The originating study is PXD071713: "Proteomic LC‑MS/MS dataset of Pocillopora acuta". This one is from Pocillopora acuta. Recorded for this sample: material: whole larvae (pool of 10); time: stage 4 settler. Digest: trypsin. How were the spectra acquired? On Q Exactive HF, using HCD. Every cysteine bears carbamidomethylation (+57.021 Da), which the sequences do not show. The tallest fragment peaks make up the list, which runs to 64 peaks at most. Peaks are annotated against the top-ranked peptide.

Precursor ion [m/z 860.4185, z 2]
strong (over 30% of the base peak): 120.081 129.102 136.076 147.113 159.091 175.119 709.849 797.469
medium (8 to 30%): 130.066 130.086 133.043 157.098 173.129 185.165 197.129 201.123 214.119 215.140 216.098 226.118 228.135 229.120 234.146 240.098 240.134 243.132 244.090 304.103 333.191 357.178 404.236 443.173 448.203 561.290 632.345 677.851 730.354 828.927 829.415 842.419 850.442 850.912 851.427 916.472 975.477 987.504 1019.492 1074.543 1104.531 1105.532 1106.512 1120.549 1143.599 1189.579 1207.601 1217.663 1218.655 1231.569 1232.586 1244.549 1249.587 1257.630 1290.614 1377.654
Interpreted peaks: y1 +K at 147.113, y4 +GED at 448.203, y5 +L at 561.290, y8 +NLQ at 916.472, y9 +A at 987.504, y10 +S at 1074.543, y11 +D at 1189.579, y12 +T at 1290.614, y13 +S at 1377.654, b2 +VG at 157.098, y1-NH3 at 130.086, a2 at 129.102, immonium W at 159.091
Ranked matches: {"VGWSTDSANLQLGEDK": 0.90}
Elemental formula: C73H114N20O28
Error: +6.6 ppm
Bonds covered: 10 of 15
Precursor neutral mass: 1718.822 Da
Residues whose order the peaks leave open: V1-G2, N9-Q11, G13-D15